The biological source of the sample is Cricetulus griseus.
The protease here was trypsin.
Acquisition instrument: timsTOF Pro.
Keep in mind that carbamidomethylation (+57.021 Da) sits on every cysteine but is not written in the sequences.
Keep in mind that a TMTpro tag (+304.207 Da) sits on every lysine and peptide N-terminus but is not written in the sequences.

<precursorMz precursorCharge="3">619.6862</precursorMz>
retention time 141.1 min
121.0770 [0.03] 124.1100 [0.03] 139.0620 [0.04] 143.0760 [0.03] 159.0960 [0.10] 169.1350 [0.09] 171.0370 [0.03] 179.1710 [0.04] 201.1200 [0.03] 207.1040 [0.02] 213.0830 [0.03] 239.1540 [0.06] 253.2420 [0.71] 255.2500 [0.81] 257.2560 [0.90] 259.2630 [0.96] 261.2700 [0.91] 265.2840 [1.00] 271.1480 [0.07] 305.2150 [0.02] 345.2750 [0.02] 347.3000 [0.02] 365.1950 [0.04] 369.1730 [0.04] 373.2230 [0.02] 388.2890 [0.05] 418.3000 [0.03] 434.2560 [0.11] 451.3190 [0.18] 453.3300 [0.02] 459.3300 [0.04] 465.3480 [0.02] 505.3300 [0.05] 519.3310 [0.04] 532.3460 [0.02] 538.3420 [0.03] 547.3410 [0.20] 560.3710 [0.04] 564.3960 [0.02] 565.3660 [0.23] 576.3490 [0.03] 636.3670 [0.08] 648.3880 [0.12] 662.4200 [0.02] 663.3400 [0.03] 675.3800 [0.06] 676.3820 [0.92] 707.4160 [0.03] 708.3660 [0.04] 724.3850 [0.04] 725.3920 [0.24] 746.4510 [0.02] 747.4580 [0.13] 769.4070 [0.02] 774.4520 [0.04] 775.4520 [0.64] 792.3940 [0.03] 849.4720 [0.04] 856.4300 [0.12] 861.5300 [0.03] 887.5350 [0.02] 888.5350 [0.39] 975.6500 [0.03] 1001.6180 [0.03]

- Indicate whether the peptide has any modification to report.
  The answer is no.

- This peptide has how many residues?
  A total of 10 residues.

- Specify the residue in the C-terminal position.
  It is lysine (K).

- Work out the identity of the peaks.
  451.3190 [y1 +K], 565.3660 [y2 +N], 725.3920 [y3 +C], 856.4300 [y4 +M], 434.2560 [b1 +E], 547.3410 [b2 +L], 676.3820 [b3 +E], 775.4520 [b4 +V], 888.5350 [b5 +L], 1001.6180 [b6 +L], 708.3660 [y3-NH3], 648.3880 [a3], 747.4580 [a4], 305.2150 [tag ion]

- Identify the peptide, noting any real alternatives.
  ELEVLLMCNK
Reliability: secure, 99%

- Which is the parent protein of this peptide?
  60S ribosomal protein L32 (Rpl32, A0A3L7H9B1), residues 84 to 93; the same sequence is also encoded elsewhere (other genes: 6).

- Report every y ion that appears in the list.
  y1, y2, y3 and y4.

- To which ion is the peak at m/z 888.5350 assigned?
  The ion observed at m/z 888.5350 is b5. It represents the first 5 residues (ELEVL), charge 1+.

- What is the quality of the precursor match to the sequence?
  By calculation the m/z is 619.6872, which means an error of -1.6 ppm.